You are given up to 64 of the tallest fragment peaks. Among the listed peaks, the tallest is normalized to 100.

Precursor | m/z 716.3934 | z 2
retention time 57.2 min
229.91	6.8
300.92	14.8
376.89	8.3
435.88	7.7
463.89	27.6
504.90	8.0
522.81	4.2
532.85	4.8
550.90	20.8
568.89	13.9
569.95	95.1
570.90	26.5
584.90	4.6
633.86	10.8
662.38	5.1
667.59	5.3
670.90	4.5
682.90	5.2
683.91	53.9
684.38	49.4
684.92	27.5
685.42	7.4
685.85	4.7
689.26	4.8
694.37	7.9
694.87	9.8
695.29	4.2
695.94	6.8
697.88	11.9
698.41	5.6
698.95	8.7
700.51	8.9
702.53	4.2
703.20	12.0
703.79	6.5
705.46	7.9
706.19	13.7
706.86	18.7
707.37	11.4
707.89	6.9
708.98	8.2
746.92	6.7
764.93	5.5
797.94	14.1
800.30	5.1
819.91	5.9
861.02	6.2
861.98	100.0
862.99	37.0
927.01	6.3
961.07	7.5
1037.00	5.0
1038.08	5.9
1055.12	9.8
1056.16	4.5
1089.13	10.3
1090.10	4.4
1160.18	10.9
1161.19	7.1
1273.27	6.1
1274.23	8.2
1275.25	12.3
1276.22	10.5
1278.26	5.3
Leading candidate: (+229.16)-FQELN(+0.98)VQAPR 90%
Mass error: +0.1 ppm
Intensity explained: 44%
Cleavages seen: 7 of 9
Residues whose order the peaks leave open: L4-N5, P9-R10
Interpreted peaks: 376.89 b(1), 463.89 y(8)^2, 504.90 b(2), 569.95 y(5), 570.90 y(5) M+1, 633.86 b(3), 861.98 b(5), 862.99 b(5) M+1, 927.01 y(8), 961.07 b(6), 1038.08 y(9)-NH3, 1055.12 y(9), 1056.16 y(9) M+1, 1089.13 b(7), 1090.10 b(7) M+1, 1160.18 b(8), 1161.19 b(8) M+1

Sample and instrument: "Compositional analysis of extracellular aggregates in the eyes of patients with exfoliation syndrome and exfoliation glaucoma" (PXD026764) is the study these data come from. The sample was sourced from Homo sapiens. Recorded for this sample: material: lens capsule; fraction: 21% acetonitrile elution step. Proteolysis was carried out with trypsin. The mass spectrometer used was Orbitrap Fusion, with CID as the fragmentation method. Fragment m/z values are accurate only to about 0.5.